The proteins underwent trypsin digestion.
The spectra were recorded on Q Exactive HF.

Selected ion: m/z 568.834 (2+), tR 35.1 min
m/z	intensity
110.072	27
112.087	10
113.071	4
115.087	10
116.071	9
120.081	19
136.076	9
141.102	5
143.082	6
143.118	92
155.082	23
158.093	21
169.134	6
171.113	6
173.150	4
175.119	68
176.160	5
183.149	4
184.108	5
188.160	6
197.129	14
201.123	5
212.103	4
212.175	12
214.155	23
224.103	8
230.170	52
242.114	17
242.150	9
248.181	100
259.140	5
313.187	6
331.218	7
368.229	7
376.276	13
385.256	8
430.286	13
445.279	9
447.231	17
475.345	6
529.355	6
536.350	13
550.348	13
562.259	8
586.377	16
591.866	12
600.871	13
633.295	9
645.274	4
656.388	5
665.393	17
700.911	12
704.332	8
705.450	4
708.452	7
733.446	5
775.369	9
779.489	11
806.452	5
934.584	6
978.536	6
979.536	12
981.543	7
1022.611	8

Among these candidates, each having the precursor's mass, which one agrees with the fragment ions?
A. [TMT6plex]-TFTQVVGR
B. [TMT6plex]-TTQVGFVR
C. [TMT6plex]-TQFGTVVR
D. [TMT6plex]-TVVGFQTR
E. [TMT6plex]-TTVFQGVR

The answer is [TMT6plex]-TVVGFQTR, option D. How many b and y ions does each candidate match? 3 for A, 3 for B, 3 for C, 7 for D and 3 for E.

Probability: 0.99
Assigned peaks: 112.087 = Imm-R-NH3; 120.081 = Imm-F; 158.093 = y1-NH3; 175.119 = y1; 230.170 = tag ion; 259.140 = y2-NH3; 331.218 = b1; 430.286 = b2; 529.355 = b3; 586.377 = b4; 705.450 = a5; 733.446 = b5; 806.452 = y7